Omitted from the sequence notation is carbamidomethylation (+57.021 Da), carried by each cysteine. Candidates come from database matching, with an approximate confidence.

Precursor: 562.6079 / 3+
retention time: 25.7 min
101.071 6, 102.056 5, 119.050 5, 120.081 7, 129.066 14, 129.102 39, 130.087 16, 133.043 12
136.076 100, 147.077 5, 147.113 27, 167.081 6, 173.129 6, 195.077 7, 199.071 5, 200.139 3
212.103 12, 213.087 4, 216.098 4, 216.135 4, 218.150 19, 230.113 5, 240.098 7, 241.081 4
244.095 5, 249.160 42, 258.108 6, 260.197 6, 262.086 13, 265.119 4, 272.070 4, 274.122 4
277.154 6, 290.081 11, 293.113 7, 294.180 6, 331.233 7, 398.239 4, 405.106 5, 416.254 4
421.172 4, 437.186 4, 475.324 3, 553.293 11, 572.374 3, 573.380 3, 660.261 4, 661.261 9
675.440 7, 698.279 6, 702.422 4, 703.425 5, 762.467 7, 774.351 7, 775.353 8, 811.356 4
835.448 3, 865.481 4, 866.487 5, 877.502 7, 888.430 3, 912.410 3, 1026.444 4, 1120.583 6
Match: YICEN(deam)QDSISSKLK
How sure: 60%
Also possible: YICENQ(deam)DSISSKLK, probability 40%
The fragments leave the site open.
Taxon: Homo sapiens
Measured neutral mass: 1684.802 Da
Labelled peaks (top candidate): 101.071 (imm Q), 102.056 (imm E), 129.102 (y1-H2O), 130.087 (y1-NH3), 133.043 (imm C(cam)), 136.076 (imm Y), 147.113 (y1), 249.160 (a2), 260.197 (y2), 277.154 (b2), 405.106 (internal CEN(deam)), 416.254 (internal ISSK), 437.186 (b3), 475.324 (y4), 675.440 (y6), 762.467 (y7), 877.502 (y8), 1120.583 (y10)

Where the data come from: The sample analysed here came from Homo sapiens. Conditions of this sample: strain: HUVEC (primary human umbilical vein endothelial cells); treatment: untreated; method: shotgun LC-MS/MS, Q Exactive. Proteins were proteolysed with trypsin. Fragmented using HCD.